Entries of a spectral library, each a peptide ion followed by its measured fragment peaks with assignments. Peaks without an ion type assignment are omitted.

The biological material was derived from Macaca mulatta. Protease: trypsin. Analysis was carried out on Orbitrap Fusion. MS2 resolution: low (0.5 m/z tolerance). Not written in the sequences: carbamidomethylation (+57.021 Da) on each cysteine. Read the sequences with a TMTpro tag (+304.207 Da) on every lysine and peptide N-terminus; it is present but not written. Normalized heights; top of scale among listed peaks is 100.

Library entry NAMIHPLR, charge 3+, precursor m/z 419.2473
(261.7) 22 y4++
(318.2) 5 y5++
(383.8) 2 y6++
(385.3) 100 y3
(386.2) 23 y3 13C
(436.2) 38 b5++
(490.3) 42 b2
(491.3) 9 b2 13C
(522.4) 79 y4
(523.3) 24 y4 13C
(541.3) 4 b7++
(621.4) 66 b3
(622.4) 21 b3 13C
(635.4) 26 y5
(636.5) 11 y5 13C
(734.5) 73 b4
(735.5) 24 b4 13C
Conf.: confident

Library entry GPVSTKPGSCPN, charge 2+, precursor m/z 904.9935
(558.4) 22 b3
(589.9) 23 b6++
(614.3) 22 y6-NH3
(631.3) 67 y6
(632.3) 13 y6 13C
(645.4) 9 b4
(710.5) 15 b9++
(746.5) 12 b5
(790.5) 93 b10++
(896.1) 16 parent-H2O++
(1063.6) 8 y7
(1164.7) 10 y8
(1178.8) 100 b6
(1179.7) 21 b6 13C
(1251.7) 26 y9
(1252.7) 9 y9 13C
(1447.8) 15 y11
Conf.: confident